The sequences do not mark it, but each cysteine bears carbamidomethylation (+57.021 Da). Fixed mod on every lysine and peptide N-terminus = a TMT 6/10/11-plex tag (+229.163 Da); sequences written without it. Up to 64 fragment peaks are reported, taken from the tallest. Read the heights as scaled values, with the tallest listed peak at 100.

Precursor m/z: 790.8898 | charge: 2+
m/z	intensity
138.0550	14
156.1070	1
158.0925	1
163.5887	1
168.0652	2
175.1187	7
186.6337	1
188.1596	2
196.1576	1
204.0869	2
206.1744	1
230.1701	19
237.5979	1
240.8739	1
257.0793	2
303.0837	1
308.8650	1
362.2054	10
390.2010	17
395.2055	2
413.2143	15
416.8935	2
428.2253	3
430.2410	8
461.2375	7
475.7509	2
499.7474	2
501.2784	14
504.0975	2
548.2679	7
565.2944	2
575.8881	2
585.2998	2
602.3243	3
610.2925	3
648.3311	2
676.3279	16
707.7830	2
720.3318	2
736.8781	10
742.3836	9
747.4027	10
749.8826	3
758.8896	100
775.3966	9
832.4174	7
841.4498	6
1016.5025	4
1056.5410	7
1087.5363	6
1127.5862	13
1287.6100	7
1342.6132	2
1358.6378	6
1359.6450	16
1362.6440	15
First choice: CASQVGM(ox)TAPGTR
How sure: 0.99
Mods: oxidation on M7
Chemical formula: C60[13C]4H110N19[15N]O22S2
Error: +0.1 ppm
Matched intensity: 74%
Protein: Calponin-2 (CNN2, Q99439)
Order not shown by the fragments: P10-T12
Fragment matches: 158.0925 is y1-NH3, 175.1187 is y1, 230.1701 is cleaved tag, 362.2054 is a1, 390.2010 is b1, 413.2143 is y4-NH3, 430.2410 is y4, 461.2375 is b2, 501.2784 is y5, 548.2679 is b3, 585.2998 is y6-NH3, 602.3243 is y6, 648.3311 is a4, 676.3279 is b4, 742.3836 is y8-CH4SO, 747.4027 is a5, 758.8896 is precursor-CH4SO++, 775.3966 is b5, 832.4174 is b6, 841.4498 is y9-CH4SO, 1016.5025 is b8-CH4SO, 1056.5410 is y11-CH4SO, 1087.5363 is b9-CH4SO, 1127.5862 is y12-CH4SO, 1287.6100 is b11-H2O

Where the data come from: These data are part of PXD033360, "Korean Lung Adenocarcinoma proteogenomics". This sample is of Homo sapiens origin. Experimental condition: material: lung tissue; clinical group: never-smoker lung adenocarcinoma without EGFR or ALK alteration; extract: tryptic peptides, high-pH reversed-phase fraction, global proteome; fraction: 10. Proteins were cut into peptides with trypsin. Measured on Q Exactive (HCD).